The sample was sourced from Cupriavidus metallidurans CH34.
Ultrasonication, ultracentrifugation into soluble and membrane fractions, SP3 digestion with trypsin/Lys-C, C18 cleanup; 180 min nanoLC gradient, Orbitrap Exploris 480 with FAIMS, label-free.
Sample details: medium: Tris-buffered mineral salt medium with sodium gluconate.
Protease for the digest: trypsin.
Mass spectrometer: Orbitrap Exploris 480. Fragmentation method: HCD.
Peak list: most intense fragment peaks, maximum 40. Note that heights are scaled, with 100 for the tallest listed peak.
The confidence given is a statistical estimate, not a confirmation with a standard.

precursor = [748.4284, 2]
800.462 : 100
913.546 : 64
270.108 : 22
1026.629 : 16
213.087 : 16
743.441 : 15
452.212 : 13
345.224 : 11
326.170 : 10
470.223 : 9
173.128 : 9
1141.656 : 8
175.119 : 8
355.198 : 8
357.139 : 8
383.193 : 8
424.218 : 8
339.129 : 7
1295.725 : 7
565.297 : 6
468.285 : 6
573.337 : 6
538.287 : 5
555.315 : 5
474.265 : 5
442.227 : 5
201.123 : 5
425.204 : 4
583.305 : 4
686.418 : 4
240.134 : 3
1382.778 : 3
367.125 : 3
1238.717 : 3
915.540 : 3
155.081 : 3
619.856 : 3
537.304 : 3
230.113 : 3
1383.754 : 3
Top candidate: LSGPDLLGGLVEGLR
Confidence in the match: 99%
Other contenders: none found
Mods: none
Intensity explained: 89%
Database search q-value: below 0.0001
Species: Cupriavidus metallidurans
Precursor neutral mass: 1494.842 Da
Order not shown by the fragments: L1-S2, G13-L14
Fragment matches:
800.46,y8
913.55,y9
270.11,int. GPD
1026.63,y10
213.09,int. PD
743.44,y7
452.21,b5-H2O
345.22,y3
326.17,int. PDL
470.22,b5
173.13,a2
1141.66,y11
175.12,y1
355.20,b4
357.14,int. SGPD
383.19,int. GPDL
1295.73,y13
565.30,b6-H2O
573.34,y5
555.32,a6
474.27,y4
442.23,a5
201.12,b2
583.31,b6
686.42,y6
240.13,b3-H2O
1238.72,y12
155.08,int. GP
619.86,y12(2+)